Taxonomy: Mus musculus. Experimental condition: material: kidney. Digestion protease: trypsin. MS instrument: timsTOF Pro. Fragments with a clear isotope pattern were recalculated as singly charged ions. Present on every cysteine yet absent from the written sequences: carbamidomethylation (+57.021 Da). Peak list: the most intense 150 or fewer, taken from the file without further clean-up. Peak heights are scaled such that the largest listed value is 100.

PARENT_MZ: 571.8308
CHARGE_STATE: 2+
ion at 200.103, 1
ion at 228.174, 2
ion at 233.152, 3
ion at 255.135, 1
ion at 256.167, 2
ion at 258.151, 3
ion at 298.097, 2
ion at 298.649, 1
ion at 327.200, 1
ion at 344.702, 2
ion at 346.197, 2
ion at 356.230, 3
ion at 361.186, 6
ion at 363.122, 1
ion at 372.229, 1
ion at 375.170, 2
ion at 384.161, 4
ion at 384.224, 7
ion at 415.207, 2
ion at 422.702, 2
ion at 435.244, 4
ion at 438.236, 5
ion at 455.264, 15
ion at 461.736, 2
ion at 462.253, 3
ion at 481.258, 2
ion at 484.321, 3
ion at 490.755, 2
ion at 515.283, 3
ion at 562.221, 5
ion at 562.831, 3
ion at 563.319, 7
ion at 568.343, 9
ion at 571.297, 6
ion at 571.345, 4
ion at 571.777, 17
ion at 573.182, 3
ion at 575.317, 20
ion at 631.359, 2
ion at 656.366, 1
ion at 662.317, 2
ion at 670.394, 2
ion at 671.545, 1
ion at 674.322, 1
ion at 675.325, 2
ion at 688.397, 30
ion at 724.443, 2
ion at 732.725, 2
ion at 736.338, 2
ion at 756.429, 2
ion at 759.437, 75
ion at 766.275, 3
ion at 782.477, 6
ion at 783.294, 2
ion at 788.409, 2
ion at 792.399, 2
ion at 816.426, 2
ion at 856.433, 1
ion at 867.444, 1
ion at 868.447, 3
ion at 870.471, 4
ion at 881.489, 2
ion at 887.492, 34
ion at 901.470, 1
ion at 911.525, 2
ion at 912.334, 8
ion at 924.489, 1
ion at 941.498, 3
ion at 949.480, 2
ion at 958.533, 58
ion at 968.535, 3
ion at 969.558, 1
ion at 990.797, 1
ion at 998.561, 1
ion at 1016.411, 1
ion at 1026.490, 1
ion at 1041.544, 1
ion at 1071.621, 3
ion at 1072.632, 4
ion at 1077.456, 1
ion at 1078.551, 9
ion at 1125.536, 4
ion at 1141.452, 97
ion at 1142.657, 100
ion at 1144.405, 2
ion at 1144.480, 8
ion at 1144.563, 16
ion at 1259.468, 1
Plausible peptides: {"ALAQALK(+86.04)EGR": "90%"}
PTMs: hydroxyisobutyrylation on K7; Theoretical neutral mass: 1141.6455 Da; Precursor error: +1.3 ppm; Matched intensity: 60%; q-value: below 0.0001; Order taken from the database: none
Peak labels: 200.103 = int AQ; 228.174 = a3; 256.167 = b3; 344.702 = y5 2+; 356.230 = a4; 361.186 = y3; 384.224 = b4; 435.244 = y7-H2O 2+; 438.236 = b5-NH3; 455.264 = b5; 562.831 = parent-H2O 2+; 563.319 = parent-NH3 2+; 568.343 = b6; 575.317 = y4; 670.394 = y5-H2O; 688.397 = y5; 759.437 = y6; 782.477 = b7; 870.471 = y7-NH3; 887.492 = y7; 911.525 = b8; 941.498 = y8-NH3; 958.533 = y8; 968.535 = b9; 1071.621 = y9; 1142.657 = parent